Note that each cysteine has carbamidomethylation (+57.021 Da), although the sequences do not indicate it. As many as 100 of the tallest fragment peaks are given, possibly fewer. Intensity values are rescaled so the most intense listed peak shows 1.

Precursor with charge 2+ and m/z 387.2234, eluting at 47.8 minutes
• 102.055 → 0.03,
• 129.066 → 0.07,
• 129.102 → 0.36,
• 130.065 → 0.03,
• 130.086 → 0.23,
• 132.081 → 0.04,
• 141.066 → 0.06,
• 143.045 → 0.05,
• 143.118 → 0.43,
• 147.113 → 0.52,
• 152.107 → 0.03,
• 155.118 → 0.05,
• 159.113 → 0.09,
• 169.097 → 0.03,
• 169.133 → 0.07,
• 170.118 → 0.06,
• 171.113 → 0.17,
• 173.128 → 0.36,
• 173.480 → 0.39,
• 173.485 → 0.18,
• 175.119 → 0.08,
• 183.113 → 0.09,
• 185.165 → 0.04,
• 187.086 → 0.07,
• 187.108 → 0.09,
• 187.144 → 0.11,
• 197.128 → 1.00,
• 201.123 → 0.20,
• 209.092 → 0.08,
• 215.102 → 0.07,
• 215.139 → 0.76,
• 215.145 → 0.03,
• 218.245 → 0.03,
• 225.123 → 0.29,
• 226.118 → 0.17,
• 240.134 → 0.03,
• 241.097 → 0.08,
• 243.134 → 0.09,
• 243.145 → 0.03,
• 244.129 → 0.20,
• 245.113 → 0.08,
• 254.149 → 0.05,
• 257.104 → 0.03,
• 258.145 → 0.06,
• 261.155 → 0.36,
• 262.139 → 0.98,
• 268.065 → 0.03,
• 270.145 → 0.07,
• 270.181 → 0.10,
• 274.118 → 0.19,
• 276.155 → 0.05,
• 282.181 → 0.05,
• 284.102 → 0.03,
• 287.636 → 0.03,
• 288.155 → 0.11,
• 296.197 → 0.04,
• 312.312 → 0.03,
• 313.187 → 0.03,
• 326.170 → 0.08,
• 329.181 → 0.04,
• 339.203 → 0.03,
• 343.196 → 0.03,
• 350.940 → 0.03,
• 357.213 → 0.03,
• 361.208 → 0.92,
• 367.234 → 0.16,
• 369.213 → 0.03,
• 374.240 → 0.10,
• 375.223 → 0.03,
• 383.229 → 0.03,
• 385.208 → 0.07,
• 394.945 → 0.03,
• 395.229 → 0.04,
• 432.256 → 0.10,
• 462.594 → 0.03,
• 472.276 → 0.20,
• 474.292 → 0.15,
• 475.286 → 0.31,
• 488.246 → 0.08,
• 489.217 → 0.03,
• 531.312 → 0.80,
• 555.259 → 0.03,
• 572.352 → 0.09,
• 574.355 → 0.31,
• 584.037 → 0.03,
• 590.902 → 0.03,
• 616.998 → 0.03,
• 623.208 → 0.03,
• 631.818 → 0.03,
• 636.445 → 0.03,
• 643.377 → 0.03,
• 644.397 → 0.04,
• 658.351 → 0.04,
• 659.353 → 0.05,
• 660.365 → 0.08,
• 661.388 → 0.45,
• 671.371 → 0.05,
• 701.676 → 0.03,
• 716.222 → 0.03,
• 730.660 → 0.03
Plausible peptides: {"ELGLVDK": 0.99}
Molecular formula: C34H60N8O12
Calculated monoisotopic mass: 772.4331 Da
Precursor error: -1.1 ppm
Matched intensity: 41%
Precursor neutral mass: 772.432 Da
Order not fixed by the main ion series: none
Fragment assignments:
- 262.139: y2
- 361.208: y3
- 531.312: y5
- 215.139: a2
- 147.113: y1
- 129.102: y1-H2O
- 225.123: b2-H2O
- 130.086: y1-NH3
- 244.129: y2-H2O
- 474.292: y4
- 270.181: int GLV
- 243.134: b2
- 245.113: y2-NH3
- 385.208: int GLVD
- 644.397: y6
- 395.229: b4-H2O
- 343.196: y3-H2O
- 102.055: a1

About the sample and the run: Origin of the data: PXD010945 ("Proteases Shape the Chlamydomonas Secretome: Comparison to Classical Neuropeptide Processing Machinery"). Material from Chlamydomonas reinhardtii was analysed. Sample details: material: soluble secretome of mating gametes; extract: SDS-PAGE gel slice, tryptic digest. Enzymatic digestion was performed using trypsin. For these measurements the instrument was Orbitrap Fusion and fragmentation was done by HCD.